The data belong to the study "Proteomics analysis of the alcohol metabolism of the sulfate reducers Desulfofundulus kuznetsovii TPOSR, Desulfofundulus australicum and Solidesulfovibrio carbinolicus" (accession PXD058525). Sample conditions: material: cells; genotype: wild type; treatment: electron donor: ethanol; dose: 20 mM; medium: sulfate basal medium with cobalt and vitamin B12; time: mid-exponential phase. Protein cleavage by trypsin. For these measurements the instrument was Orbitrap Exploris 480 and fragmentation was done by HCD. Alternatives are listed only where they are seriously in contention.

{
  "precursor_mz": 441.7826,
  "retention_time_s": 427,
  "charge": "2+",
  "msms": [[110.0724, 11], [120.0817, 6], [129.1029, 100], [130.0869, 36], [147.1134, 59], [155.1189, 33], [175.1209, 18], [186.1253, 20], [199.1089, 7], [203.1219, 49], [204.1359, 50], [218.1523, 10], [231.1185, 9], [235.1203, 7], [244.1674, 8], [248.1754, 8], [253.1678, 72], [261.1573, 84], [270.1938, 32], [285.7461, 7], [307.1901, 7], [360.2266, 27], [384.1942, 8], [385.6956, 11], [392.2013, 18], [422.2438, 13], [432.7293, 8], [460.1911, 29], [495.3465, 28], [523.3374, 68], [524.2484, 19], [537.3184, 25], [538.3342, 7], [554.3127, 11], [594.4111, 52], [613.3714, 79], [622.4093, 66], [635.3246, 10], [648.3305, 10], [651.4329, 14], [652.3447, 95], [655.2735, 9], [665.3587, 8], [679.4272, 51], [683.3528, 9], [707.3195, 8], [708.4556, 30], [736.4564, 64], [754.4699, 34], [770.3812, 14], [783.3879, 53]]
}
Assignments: y1-H2O 129.10, y1-NH3 130.09, y1 147.11, y2-H2O 186.13, y2 204.14, b2-NH3 253.17, y3 261.16, b2 270.19, y7 2+ 307.19, y4 360.23, a5 495.35, b5 523.34, a6 594.41, y7 613.37, b6 622.41, a7 651.43, b7 679.43, a8 708.46, b8 736.46
Putative peptide: LRPGVVGGK
ID confidence: 0.99
Formula: C39H71N13O10
Theoretical neutral mass: 881.5447 Da
Mass error: +6.7 ppm
Intensity explained: 62%
Bond coverage: 5 of 8
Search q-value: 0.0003
Protein: Glutamate synthase (C3Y92_19820, A0A4P6HPY1)
Residues: 312-320
Measured neutral mass: 881.551 Da